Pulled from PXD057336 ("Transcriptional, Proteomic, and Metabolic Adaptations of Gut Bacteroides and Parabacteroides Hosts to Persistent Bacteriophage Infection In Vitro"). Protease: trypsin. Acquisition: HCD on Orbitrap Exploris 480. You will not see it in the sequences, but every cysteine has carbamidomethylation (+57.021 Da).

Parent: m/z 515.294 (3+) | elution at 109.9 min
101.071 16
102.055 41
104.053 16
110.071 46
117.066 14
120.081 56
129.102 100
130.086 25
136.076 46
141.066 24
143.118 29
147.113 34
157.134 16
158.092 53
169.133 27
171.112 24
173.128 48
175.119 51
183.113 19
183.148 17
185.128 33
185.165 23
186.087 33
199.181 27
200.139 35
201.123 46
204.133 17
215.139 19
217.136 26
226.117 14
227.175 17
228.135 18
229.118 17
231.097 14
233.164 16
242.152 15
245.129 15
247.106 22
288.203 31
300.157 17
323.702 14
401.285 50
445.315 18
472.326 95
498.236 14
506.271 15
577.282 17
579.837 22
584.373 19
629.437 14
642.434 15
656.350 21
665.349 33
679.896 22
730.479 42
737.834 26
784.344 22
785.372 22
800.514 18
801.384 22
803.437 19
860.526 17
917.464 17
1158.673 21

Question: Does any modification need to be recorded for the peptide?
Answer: No.

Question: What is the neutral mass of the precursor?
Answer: Mass (neutral) 1542.860 Da, computed as (m/z − 1.00728) × 3.

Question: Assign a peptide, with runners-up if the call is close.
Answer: NASIEDALTAILKGK
P(correct): 99%
Not ruled out: nothing close

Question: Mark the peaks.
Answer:
129.102,y1-H2O
158.092,a2
730.479,y7
102.055,imm. E
147.113,y1
186.087,b2
130.086,y1-NH3
679.896,y13 2+
579.837,y11 2+
1158.673,y11
445.315,y4
204.133,y2
629.437,y6

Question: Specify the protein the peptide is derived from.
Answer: SusC/RagA family TonB-linked outer membrane protein (DWZ32_19145, A0A3E4L0X7, Bacteroides intestinalis), residues 75 to 89 (shared; other genes: 4).

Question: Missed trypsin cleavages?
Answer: The peptide has 1, after K13.

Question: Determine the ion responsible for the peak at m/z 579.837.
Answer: m/z 579.837: y11 2+, the last 11 residues (EDALTAILKGK), charge 2+.

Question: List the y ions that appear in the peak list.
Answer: y1, y2, y4, y6, y7, y11 and y13.